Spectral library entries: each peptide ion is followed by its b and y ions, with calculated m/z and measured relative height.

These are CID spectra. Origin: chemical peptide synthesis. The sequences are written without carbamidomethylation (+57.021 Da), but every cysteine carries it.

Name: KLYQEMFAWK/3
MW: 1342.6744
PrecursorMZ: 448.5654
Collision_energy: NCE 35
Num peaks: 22
147.113 6 y1
203.128 1 b3^2+
242.186 6 b2
267.158 5 b4^2+
276.152 16 y4^2+
331.679 17 b5^2+
333.192 6 y2
341.673 15 y5^2+
397.199 19 b6^2+
404.229 34 y3
405.250 17 b3
406.194 7 y6^2+
470.733 14 b7^2+
506.252 8 b8^2+
533.308 9 b4
551.298 100 y4
599.292 7 b9^2+
608.297 11 y9^2+
662.351 46 b5
682.338 12 y5
793.391 13 b6
811.381 4 y6

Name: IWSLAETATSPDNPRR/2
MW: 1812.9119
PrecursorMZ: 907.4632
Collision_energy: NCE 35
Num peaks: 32
300.171 3 b2
331.220 3 y2
387.203 6 b3
428.273 12 y3
500.287 6 b4
507.260 4 y9^2+
542.316 100 y4
557.784 16 y10^2+
571.324 5 b5
622.305 5 y11^2+
657.343 8 y5
700.366 9 b6
714.365 8 y13^2+
754.395 11 y6
757.882 18 y14^2+
801.414 5 b7
820.407 3 b15^2+
841.427 8 y7
850.921 9 y15^2+
872.451 12 b8
942.475 5 y8
973.499 6 b9
1013.512 6 y9
1060.531 6 b10
1114.560 15 y10
1157.584 2 b11
1243.603 3 y11
1272.611 18 b12
1314.640 3 y12
1386.654 4 b13
1514.756 2 y14
1639.807 18 b15

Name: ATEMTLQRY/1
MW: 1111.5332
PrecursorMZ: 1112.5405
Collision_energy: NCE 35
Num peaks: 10
466.241 3 y3
534.223 3 b5
579.325 7 y4
647.307 7 b6
680.373 7 y5
775.365 5 b7
811.413 100 y6
931.467 50 b8
940.456 5 y7
1041.503 2 y8

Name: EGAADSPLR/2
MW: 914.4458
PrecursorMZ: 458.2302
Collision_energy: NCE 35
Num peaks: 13
175.119 16 y1
187.071 1 b2
258.108 7 b3
288.203 4 y2
329.146 7 b4
365.198 10 y7^2+
385.256 48 y3
444.173 6 b5
472.288 100 y4
587.315 65 y5
658.352 19 y6
729.389 3 y7
741.341 1 b8

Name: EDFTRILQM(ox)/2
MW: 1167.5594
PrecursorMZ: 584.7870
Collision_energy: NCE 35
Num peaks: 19
166.053 9 y1
245.077 30 b2
294.112 70 y2
381.693 1 b6^2+
389.218 2 y6^2+
392.145 4 b3
407.196 37 y3
438.235 2 b7^2+
462.752 18 y7^2+
493.193 12 b4
502.264 11 b8^2+
520.280 32 y4
649.294 16 b5
676.381 18 y5
762.378 31 b6
777.429 18 y6
875.462 100 b7
924.497 13 y7
1003.521 75 b8

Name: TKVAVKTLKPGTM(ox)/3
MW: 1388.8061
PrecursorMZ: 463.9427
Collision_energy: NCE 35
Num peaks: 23
166.053 2 y1
230.150 10 b2
314.213 3 b6^2+
329.218 5 b3
331.681 1 y6^2+
364.737 6 b7^2+
382.205 8 y7^2+
400.255 3 b4
421.175 14 y4
446.252 6 y8^2+
485.326 4 b9^2+
495.786 2 y9^2+
499.324 17 b5
531.305 16 y10^2+
549.270 22 y5
562.364 10 b11^2+
580.839 100 y11^2+
612.887 7 b12^2+
627.419 26 b6
644.886 5 y12^2+
662.354 15 y6
763.402 12 y7
841.551 1 b8

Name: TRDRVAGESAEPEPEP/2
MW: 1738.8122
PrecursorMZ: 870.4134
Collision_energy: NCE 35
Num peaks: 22
342.166 11 y3
373.183 7 b3
443.230 1 b8^2+
486.746 2 b9^2+
522.265 3 b10^2+
529.284 2 b4
568.261 13 y5
586.786 25 b11^2+
635.313 5 b12^2+
684.326 1 y13^2+
699.834 93 b13^2+
748.360 8 b14^2+
756.411 3 b7
812.882 100 b15^2+
855.373 5 y8
885.454 4 b8
1043.523 8 b10
1112.474 5 y11
1172.565 23 b11
1367.644 15 y13
1398.661 4 b13
1482.671 3 y14

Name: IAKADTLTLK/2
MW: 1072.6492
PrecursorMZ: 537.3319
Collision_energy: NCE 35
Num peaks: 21
185.128 3 b2
260.197 4 y2
300.671 1 b6^2+
313.223 4 b3
361.245 3 y3
381.224 2 y7^2+
384.261 10 b4
445.271 100 y8^2+
464.279 3 b9^2+
474.329 3 y4
480.790 50 y9^2+
499.287 9 b5
575.376 12 y5
600.335 2 b6
690.403 21 y6
713.419 3 b7
761.440 57 y7
814.467 3 b8
889.535 16 y8
927.551 8 b9
960.572 4 y9

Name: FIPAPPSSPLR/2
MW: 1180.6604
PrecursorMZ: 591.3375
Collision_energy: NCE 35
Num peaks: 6
261.160 3 b2
377.216 20 y7^2+
429.250 3 b4
461.261 100 y9^2+
753.425 8 y7
921.515 9 y9

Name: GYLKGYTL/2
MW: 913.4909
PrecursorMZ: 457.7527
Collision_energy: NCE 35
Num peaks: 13
132.102 6 y1
221.092 40 b2
233.150 16 y2
260.150 1 b5^2+
334.176 23 b3
347.710 3 y6^2+
392.205 13 b7^2+
429.242 7 y7^2+
462.271 2 b4
581.329 41 y5
682.356 22 b6
694.413 100 y6
783.404 72 b7

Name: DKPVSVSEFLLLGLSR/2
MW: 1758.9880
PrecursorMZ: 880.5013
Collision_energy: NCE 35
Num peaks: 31
262.151 2 y2
375.235 5 y3
432.257 34 y4
440.250 5 b4
527.282 3 b5
545.341 28 y5
608.335 3 b11^2+
626.351 14 b6
658.425 29 y6
660.880 1 y12^2+
713.383 5 b7
749.929 9 b14^2+
758.940 89 y14^2+
771.509 21 y7
793.445 7 b15^2+
822.988 79 y15^2+
842.425 9 b8
918.577 29 y8
989.494 7 b9
1047.620 23 y9
1102.578 12 b10
1134.652 100 y10
1215.662 13 b11
1233.720 25 y11
1320.752 68 y12
1328.746 22 b12
1385.767 4 b13
1419.821 9 y13
1498.852 7 b14
1516.873 80 y14
1585.884 2 b15

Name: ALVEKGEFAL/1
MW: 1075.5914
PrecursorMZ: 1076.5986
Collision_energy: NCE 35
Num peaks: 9
413.239 7 b4
541.334 9 b5
598.356 10 b6
664.366 25 y6
727.398 36 b7
793.409 18 y7
874.467 74 b8
892.477 9 y8
945.504 100 b9

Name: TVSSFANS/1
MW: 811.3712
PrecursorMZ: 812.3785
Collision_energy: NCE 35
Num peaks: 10
288.155 4 b3
291.130 4 y3
375.187 7 b4
438.198 19 y4
522.256 33 b5
525.230 22 y5
593.293 48 b6
612.262 100 y6
707.336 67 b7
711.331 1 y7